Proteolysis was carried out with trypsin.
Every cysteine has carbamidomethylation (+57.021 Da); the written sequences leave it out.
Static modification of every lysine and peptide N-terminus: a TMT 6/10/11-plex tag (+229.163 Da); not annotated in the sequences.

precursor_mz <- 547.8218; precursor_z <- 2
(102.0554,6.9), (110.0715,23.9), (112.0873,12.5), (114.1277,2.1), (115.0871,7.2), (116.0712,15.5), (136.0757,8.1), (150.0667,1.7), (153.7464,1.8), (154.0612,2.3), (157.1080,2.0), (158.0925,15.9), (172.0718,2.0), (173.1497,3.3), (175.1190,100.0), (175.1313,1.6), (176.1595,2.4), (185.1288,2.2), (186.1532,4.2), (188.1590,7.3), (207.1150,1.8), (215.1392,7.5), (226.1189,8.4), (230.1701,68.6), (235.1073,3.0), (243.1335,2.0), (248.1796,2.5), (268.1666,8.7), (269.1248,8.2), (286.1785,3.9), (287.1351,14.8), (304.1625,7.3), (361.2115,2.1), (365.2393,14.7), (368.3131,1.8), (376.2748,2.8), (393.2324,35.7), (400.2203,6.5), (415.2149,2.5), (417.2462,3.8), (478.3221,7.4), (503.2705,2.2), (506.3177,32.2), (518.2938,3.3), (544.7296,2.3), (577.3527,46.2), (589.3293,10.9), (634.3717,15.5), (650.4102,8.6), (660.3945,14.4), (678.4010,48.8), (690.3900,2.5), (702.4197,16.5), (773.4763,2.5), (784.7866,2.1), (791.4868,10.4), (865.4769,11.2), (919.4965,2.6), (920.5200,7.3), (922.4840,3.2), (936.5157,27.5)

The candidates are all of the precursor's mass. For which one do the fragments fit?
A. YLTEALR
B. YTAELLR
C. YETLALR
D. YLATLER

Best fit: D

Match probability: 98%
Ions assigned:
102.06 imm. E
112.09 imm. R-NH3
136.08 imm. Y
157.11 y1-H2O
158.09 y1-NH3
175.12 y1
185.13 LA internal
215.14 TL internal
230.17 cleaved tag
243.13 LE internal
268.17 LAT-H2O internal
286.18 LAT internal
287.14 y2-NH3
304.16 y2
365.24 a1
393.23 b1
400.22 y3-NH3
417.25 y3
478.32 a2
506.32 b2
518.29 y4
577.35 b3
589.33 y5
650.41 a4
660.39 b4-H2O
678.40 b4
702.42 y6
773.48 b5-H2O
791.49 b5
920.52 b6